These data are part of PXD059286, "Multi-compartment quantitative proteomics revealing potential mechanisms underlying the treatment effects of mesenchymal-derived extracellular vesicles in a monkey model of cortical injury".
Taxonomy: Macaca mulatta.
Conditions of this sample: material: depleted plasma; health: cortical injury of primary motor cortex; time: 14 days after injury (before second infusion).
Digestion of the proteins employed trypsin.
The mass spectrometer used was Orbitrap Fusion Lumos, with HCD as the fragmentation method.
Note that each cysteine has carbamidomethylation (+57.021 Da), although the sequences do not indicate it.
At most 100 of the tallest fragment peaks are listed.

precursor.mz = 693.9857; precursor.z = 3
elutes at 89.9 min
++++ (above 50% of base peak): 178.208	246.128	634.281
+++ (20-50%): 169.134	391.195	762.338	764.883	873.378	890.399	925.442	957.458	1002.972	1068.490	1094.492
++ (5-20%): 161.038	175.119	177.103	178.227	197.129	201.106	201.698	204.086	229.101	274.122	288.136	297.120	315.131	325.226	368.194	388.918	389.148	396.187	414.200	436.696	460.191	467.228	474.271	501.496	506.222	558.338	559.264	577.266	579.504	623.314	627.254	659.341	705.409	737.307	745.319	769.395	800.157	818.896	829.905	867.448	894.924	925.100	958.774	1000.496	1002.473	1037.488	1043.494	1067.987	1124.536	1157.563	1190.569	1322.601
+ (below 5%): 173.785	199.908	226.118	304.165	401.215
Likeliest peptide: EANVACLDLGFQQGADSER (confidence 99%)
Formula: C85H134N26O33S | Error: +1.2 ppm | Intensity explained: 34% | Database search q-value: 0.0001 | Neutral mass: 2078.935 Da | Order taken from the database: E1-N3, A5-L7
Ion assignments:
175.119 y1
297.120 b3-H2O
304.165 y2
315.131 b3
389.148 int CLD
391.195 y3
396.187 b4-H2O
414.200 b4
436.696 y8-H2O^2
460.191 int ACLD
467.228 b5-H2O
506.222 y4
577.266 y5
627.254 b6-H2O
634.281 y6
745.319 y7-NH3
762.338 y7
873.378 b8
890.399 y8
1043.494 b10
1094.492 y10
1322.601 y12